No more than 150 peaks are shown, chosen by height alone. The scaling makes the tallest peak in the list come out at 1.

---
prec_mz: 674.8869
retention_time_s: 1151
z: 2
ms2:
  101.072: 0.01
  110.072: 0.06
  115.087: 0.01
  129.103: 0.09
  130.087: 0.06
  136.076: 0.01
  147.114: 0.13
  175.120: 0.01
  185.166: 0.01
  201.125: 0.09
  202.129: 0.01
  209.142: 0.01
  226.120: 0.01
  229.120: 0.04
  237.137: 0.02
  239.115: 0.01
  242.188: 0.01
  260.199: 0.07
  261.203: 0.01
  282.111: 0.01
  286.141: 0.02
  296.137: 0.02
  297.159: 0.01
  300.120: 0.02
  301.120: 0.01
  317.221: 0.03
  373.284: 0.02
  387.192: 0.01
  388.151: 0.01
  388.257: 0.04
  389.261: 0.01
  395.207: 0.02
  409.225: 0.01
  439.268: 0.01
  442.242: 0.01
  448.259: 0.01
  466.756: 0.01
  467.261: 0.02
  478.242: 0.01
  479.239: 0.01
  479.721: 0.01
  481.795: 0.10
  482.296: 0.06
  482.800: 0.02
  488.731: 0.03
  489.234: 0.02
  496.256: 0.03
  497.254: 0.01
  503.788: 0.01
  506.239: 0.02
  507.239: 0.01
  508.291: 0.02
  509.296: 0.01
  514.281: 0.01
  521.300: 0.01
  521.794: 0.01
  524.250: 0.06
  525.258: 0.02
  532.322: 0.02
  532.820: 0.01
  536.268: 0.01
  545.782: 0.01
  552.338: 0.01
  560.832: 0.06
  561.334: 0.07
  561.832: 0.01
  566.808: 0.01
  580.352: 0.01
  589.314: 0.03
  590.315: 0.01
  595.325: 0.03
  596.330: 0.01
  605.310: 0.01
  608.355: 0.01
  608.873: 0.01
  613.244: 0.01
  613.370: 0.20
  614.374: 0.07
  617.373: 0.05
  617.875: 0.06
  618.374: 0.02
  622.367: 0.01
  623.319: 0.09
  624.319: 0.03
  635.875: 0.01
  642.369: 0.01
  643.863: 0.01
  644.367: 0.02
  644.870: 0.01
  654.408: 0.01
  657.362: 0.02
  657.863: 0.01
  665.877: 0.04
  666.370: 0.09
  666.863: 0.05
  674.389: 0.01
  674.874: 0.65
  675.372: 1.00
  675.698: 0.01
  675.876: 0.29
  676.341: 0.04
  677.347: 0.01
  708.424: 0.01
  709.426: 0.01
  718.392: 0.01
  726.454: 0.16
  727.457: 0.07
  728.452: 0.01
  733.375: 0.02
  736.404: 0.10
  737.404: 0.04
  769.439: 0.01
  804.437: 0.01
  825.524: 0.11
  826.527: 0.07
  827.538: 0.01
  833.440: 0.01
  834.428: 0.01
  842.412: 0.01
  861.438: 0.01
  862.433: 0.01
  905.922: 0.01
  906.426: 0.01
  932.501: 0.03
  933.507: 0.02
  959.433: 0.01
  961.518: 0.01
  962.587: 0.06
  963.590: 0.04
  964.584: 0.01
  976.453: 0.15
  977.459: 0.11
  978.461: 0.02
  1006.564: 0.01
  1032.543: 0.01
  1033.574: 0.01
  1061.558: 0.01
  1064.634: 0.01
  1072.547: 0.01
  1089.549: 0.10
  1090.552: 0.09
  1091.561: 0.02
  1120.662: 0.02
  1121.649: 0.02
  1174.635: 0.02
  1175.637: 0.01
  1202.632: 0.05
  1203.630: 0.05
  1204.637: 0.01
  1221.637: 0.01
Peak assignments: 147.114 y1+ +K | 260.199 y2+ +L | 317.221 y3+ +G | 388.257 y4+ +A | 613.370 y6+ +PQ | 726.454 y7+ +L | 825.524 y8+ +V | 962.587 y9+ +H | 481.795 y9++ | 532.322 y10++ +T | 1120.662 y11+ +G | 560.832 y11++ | 617.373 y12++ +I | 229.120 b2+ +DI | 286.141 b3+ +G | 387.192 b4+ +T | 524.250 b5+ +H | 623.319 b6+ +V | 736.404 b7+ +L | 961.518 b9+ +PQ | 129.103 y1-H2O+ | 130.087 y1-NH3+ | 242.188 y2-H2O+ | 506.239 b5-H2O+ | 605.310 b6-H2O+ | 718.392 b7-H2O+ | 1072.547 b11-NH3+ | 201.125 a2+ | 496.256 a5+ | 595.325 a6+ | 665.877 p-H2O++ | 666.370 p-NH3++ | 209.142 internal HV-CO | 226.120 internal PQ | 237.137 internal HV | 239.115 internal TH | 296.137 internal GTH | 297.159 internal PQA | 395.207 internal GTHV | 409.225 internal IGTH | 467.261 internal PQAGL | 101.072 imm Q | 110.072 imm H | 202.129 a2+ iso1 | 261.203 y2+ iso1 | 389.261 y4+ iso1 | 482.296 y9++ iso1 | 482.800 y9++ iso2 | 497.254 a5+ iso1 | 507.239 b5-H2O+ iso1 | 532.820 y10++ iso1 | 561.334 y11++ iso1 | 561.832 y11++ iso2 | 596.330 a6+ iso1 | 614.374 y6+ iso1 | 617.875 y12++ iso1 | 618.374 y12++ iso2 | 624.319 b6+ iso1 | 727.457 y7+ iso1 | 737.404 b7+ iso1 | 826.527 y8+ iso1 | 963.590 y9+ iso1
Leading candidate: DIGTHVLPQAGLK (confidence 99%)
Modified residues: none
Elemental formula: C60H101N17O18
Monoisotopic mass: 1347.7510 Da
Error: +6.1 ppm
Bond coverage: 11 of 12
Taxon: Acididesulfobacillus acetoxydans
Neutral mass: 1347.759 Da
Order taken from the database: P8-Q9

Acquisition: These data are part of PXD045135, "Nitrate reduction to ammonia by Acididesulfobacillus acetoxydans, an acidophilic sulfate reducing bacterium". The sample derives from Acididesulfobacillus acetoxydans. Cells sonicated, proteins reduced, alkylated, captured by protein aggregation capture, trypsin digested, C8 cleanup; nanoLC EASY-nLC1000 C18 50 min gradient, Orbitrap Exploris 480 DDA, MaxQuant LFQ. Experimental condition: strain: DSM 29876; material: cells; medium: anoxic basal medium with glycerol and yeast extract; time: mid-exponential phase; treatment: nitrate as electron acceptor (20 mM nitrate). The enzyme used for digestion was trypsin. How were the spectra acquired? On Orbitrap Exploris 480, using HCD.